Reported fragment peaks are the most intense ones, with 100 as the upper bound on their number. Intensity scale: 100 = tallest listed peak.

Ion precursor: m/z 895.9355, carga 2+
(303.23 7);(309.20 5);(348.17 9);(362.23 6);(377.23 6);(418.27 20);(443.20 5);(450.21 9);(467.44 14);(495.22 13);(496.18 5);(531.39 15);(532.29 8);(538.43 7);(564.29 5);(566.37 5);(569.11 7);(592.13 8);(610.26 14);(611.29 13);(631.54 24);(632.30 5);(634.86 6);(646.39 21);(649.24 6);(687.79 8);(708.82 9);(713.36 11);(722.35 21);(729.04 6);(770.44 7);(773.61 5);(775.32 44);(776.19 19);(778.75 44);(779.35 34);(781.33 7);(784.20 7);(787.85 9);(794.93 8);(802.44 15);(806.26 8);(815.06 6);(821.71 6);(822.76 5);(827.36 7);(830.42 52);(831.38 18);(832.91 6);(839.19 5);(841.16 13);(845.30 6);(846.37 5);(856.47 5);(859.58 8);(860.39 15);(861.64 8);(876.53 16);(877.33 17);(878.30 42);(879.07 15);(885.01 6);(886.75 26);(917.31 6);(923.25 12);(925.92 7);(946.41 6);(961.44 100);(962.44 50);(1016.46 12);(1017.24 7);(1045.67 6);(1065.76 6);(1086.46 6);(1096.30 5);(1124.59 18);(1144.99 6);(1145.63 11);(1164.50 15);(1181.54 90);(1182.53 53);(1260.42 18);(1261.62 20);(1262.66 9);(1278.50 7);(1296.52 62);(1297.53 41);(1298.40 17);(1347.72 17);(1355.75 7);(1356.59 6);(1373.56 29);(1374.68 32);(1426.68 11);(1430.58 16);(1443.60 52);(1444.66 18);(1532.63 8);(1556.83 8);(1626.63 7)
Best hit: AYLFDGYWEDIGTIK (high)
PTMs: none
Calculated mass: 1789.8563 Da
Matched intensity: 61%
Bonds covered: 12 of 14
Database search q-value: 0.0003
From protein: Glucose-1-phosphate adenylyltransferase (KP509_10G070100, A0A8T2U2Y2)
Location: 344-358
Organism: Ceratopteris richardii
Precursor neutral mass: 1789.856 Da
Order taken from the database: T13-K15
Fragment ions: 961.44 y8+, 1181.54 y10+, 1296.52 y11+, 1182.53 y10+ isotope, 1443.60 y12+, 830.42 b7+, 962.44 y8+ isotope, 778.75 y13++, 775.32 y7+, 1297.53 y11+ isotope, 1373.56 b11+, 886.75 precursor-H2O++, 646.39 y6+, 722.35 y12++, 418.27 y4+, 776.19 y7+ isotope, 1124.59 y9+, 1260.42 b10+, 1444.66 y12+ isotope, 831.38 b7+ isotope, 1430.58 b12+, 531.39 y5+, 1164.50 y10-NH3+, 860.39 y14++, 610.26 b5+, 495.22 b4+, 1016.46 b8+, 1426.68 y12-NH3+, 1145.63 b9+, 348.17 b3+, 592.13 b5-H2O+, 1556.83 y13+, 1278.50 y11-H2O+, 1626.63 b14-H2O+, 649.24 b6-H2O+, 496.18 b4+ isotope

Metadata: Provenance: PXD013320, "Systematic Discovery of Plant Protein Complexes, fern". Organism: Ceratopteris richardii. Experimental condition: run type: fraction series; material: frond extract; extract: native extract, size exclusion chromatography. Enzymatic digestion was performed using trypsin. The measurements were made on Orbitrap Fusion. MS2 resolution: low (0.5 m/z tolerance).